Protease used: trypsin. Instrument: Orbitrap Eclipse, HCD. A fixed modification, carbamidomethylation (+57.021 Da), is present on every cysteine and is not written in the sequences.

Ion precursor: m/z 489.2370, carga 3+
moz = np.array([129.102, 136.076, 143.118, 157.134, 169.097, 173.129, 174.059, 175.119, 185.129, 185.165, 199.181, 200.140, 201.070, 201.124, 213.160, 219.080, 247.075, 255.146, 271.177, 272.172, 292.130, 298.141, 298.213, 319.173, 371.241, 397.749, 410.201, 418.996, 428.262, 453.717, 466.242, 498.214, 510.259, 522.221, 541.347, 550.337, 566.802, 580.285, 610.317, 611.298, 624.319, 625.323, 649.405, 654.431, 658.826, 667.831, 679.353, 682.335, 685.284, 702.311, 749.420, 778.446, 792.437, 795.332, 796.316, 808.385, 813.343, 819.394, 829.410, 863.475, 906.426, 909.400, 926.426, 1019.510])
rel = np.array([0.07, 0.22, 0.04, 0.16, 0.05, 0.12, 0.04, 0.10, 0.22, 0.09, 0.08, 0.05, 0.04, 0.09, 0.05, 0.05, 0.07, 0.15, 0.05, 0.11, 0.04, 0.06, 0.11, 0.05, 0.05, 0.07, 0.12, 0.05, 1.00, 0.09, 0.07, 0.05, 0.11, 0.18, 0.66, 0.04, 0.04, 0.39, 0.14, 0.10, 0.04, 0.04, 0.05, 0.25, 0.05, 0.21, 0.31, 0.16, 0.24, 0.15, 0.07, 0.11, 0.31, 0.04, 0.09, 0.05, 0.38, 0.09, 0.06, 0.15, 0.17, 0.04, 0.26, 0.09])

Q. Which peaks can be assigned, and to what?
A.
136.076,imm. Y
667.831,y11++
906.426,y7
682.335,y5
610.317,y10++
410.201,y6++
510.259,y8++
175.119,y1
611.298,y4
819.394,y6
1019.510,y8
453.717,y7++
247.075,b2
498.214,y3
219.080,a2
658.826,y11-H2O++
566.802,y9++

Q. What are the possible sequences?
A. MDSILSHALYCR
ID confidence: confident

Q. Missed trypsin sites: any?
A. No.

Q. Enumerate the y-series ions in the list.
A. y1, y3, y4, y5, y6, y7, y8, y9, y10 and y11.

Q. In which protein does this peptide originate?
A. UDP-glucose:glycoprotein glucosyltransferase 1 (Uggt1, A0A9J7EYJ7), residues 880 to 891; the same sequence is also encoded elsewhere (other genes: 1).

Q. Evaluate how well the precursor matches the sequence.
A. The m/z should be 489.2357 in theory, so the error is +2.6 ppm.